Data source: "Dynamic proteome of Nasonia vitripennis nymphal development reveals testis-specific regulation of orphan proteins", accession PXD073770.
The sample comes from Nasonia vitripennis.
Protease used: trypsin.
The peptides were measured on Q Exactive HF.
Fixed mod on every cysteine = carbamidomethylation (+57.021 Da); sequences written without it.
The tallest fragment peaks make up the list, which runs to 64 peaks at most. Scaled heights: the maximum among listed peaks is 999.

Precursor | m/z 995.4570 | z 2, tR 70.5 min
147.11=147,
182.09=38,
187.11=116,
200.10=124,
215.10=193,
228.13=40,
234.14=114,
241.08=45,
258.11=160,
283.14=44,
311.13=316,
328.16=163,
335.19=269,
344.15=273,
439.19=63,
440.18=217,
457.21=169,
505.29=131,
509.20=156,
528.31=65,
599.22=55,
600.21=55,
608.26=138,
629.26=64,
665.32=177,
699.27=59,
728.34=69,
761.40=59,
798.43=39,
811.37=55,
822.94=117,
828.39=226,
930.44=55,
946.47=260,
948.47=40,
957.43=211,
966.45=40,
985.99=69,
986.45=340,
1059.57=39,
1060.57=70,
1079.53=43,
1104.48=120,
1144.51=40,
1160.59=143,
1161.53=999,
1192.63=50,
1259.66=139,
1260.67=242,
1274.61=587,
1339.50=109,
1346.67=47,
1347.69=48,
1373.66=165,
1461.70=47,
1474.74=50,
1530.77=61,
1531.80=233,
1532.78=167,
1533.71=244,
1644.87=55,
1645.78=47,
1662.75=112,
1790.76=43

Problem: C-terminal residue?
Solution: K = lysine.

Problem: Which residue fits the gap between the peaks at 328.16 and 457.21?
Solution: The two peaks differ by 129.05; this matches glutamate (E), residue mass 129.04.

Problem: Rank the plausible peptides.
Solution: QAQECVLGFEYCGITSK (99%)

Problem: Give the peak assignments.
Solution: y_10 = 1161.53 | y_11 = 1274.61 | p-H2O++ = 986.45 | b_3-NH3 = 311.13 | y_3 = 335.19 | y_13 = 1533.71 | y_7 = 828.39 | b_4-NH3 = 440.18 | y_8 = 957.43 | y_6 = 665.32 | b_4 = 457.21 | y_12 = 1373.66 | b_3 = 328.16 | int QE = 258.11 | y_1 = 147.11 | y_5 = 505.29 | b_2 = 200.10 | y_9 = 1104.48 | y_2 = 234.14 | y_14 = 1662.75 | b_4-H2O = 439.19 | b_6-NH3 = 699.27 | b_7-H2O = 811.37 | b_5-H2O = 599.22 | b_5-NH3 = 600.21 | b_10-H2O = 1144.51 | b_2-H2O = 182.09

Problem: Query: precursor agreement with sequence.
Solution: Error in ppm: +1.1 (calculated m/z 995.4559).

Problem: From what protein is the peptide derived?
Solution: Fatty acid synthase (A0A7M7H896), residues 1496 to 1512.